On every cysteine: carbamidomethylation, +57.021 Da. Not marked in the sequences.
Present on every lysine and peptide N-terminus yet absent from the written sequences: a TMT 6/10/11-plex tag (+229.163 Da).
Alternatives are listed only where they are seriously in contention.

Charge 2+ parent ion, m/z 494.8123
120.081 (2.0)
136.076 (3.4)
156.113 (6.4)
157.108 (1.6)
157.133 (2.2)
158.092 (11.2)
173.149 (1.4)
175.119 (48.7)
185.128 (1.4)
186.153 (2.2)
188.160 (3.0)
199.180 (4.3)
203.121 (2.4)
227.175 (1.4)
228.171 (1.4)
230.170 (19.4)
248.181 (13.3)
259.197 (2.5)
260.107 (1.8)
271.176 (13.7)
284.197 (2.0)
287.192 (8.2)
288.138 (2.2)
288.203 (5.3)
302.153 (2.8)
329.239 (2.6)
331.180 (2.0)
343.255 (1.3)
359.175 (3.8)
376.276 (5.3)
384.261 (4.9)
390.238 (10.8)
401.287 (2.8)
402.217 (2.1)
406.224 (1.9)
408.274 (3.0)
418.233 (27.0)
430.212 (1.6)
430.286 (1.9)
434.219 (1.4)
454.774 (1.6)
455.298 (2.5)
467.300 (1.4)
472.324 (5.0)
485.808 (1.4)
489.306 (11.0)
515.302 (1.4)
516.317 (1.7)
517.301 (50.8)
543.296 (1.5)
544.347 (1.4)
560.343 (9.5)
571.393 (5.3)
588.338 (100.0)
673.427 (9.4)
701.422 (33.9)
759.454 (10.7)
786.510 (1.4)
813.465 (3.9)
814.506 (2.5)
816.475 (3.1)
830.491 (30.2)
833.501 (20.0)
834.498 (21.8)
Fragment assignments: 175.119 [y1 +R]; 288.203 [y2 +L]; 401.287 [y3 +L]; 472.324 [y4 +A]; 571.393 [y5 +V]; 287.192 [b1 +G]; 418.233 [b2 +M]; 517.301 [b3 +V]; 588.338 [b4 +A]; 701.422 [b5 +L]; 814.506 [b6 +L]; 157.108 [y1-H2O]; 158.092 [y1-NH3]; 271.176 [y2-NH3]; 384.261 [y3-NH3]; 455.298 [y4-NH3]; 259.197 [a1]; 390.238 [a2]; 489.306 [a3]; 560.343 [a4]; 673.427 [a5]; 786.510 [a6]; 485.808 [prec-H2O++]; 157.133 [int(AL-CO)]; 185.128 [int(AL)]; 199.180 [int(LL-CO)]; 227.175 [int(LL)]; 284.197 [int(VAL)]; 302.153 [int(MVA)]; 230.170 [whole tag]
Best candidate: GMVALLR (99%)
Mods: only the fixed ones | Backbone bonds with an ion: 6 of 6 | From protein: Serine/threonine-protein kinase 32C (Stk32c, D4A3D9) | Residues: 336-342 | Protein's organism: Rattus norvegicus

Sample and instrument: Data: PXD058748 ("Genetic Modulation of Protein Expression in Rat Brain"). Organism: Rattus norvegicus. The sample was digested using trypsin. Note that the data were acquired on Orbitrap Fusion with HCD fragmentation.